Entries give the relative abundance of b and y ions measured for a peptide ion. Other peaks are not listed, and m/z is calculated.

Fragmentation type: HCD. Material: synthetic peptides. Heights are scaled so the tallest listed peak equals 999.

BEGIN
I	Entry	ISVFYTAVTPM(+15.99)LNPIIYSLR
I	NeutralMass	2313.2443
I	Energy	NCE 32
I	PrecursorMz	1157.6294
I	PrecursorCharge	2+
175.119	124 y1+,
201.123	132 b2+,
300.192	94 b3+,
375.235	157 y3+,
538.298	389 y4+,
782.408	98 b7+,
861.519	397 y7+,
975.562	179 y8+,
1088.646	93 y9+,
1332.734	999 y11+,
1433.782	779 y12+,
1532.850	235 y13+,
1603.888	182 y14+,
1704.935	136 y15+
END

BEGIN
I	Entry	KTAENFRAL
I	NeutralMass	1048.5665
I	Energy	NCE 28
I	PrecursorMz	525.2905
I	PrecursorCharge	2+
132.102	94 y1+,
230.150	98 b2+,
424.225	56 b7++,
506.309	51 y4+,
620.352	180 y5+,
749.394	140 y6+,
820.431	629 y7+,
921.479	999 y8+
END

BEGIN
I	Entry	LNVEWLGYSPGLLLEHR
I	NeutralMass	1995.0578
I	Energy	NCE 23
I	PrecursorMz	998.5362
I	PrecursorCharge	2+
175.119	153 y1+,
228.134	140 b2+,
312.178	248 y2+,
327.203	104 b3+,
441.220	180 y3+,
456.245	248 b4+,
554.305	168 y4+,
642.325	425 b5+,
667.389	150 y5+,
755.409	485 b6+,
770.917	216 y13++,
812.430	164 b7+,
835.438	179 y14++,
837.494	37 y7+,
884.973	150 y15++,
934.547	921 y8+,
941.994	37 y16++,
975.493	267 b8+,
1021.579	814 y9+,
1062.526	254 b9+,
1184.642	274 y10+,
1241.664	999 y11+,
1329.684	23 b12+,
1354.748	355 y12+,
1442.768	20 b13+,
1540.827	97 y13+,
1555.852	46 b14+,
1669.870	22 y14+
END

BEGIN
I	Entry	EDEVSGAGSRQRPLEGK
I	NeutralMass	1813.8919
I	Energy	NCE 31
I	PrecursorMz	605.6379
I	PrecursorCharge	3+
147.113	32 y1+,
204.134	108 y2+,
245.077	109 b2+,
374.119	110 b3+,
564.318	65 y10++,
628.347	249 y12++,
671.863	999 y13++,
721.397	350 y14++,
785.918	240 y15++,
806.390	61 b15++,
834.900	54 b16++,
843.432	135 y16++
END

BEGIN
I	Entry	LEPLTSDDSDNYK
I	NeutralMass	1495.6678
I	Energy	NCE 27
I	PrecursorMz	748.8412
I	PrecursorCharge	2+
147.113	12 y1+,
243.134	85 b2+,
310.176	8 y2+,
340.187	16 b3+,
424.219	22 y3+,
453.271	7 b4+,
522.709	4 y9++,
554.318	7 b5+,
579.251	4 y10++,
626.278	29 y5+,
627.778	999 y11++,
692.299	10 y12++,
741.305	27 y6+,
856.332	38 y7+,
943.364	112 y8+,
1044.412	288 y9+,
1157.496	55 y10+,
1254.548	194 y11+
END

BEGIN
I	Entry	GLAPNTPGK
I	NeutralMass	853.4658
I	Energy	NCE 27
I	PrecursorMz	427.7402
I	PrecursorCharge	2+
147.113	12 y1+,
171.113	783 b2+,
204.134	14 y2+,
242.150	205 b3+,
258.642	3 y5++,
301.187	218 y3+,
307.169	682 y6++,
339.203	2 b4+,
342.687	400 y7++,
399.229	2 y8++,
402.235	67 y4+,
516.278	91 y5+,
554.293	4 b6+,
613.330	999 y6+,
684.367	504 y7+
END

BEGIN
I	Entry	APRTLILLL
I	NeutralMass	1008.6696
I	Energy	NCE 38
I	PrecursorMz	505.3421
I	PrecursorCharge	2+
132.102	183 y1+,
245.186	208 y2+,
325.198	41 b3+,
426.246	33 b4+,
539.330	264 b5+,
652.414	962 b6+,
765.498	999 b7+,
878.582	135 b8+
END

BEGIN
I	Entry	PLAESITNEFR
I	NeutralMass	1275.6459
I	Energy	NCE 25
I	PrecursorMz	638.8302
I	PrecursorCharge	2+
175.119	132 y1+,
211.144	999 b2+,
282.181	491 b3+,
322.187	186 y2+,
411.224	386 b4+,
451.230	39 y3+,
498.256	149 b5+,
533.762	43 y9++,
590.304	81 y10++,
666.321	412 y5+,
712.388	102 b7+,
779.405	376 y6+,
866.437	513 y7+,
955.473	79 b9+,
995.479	333 y8+,
1066.516	979 y9+,
1179.600	203 y10+
END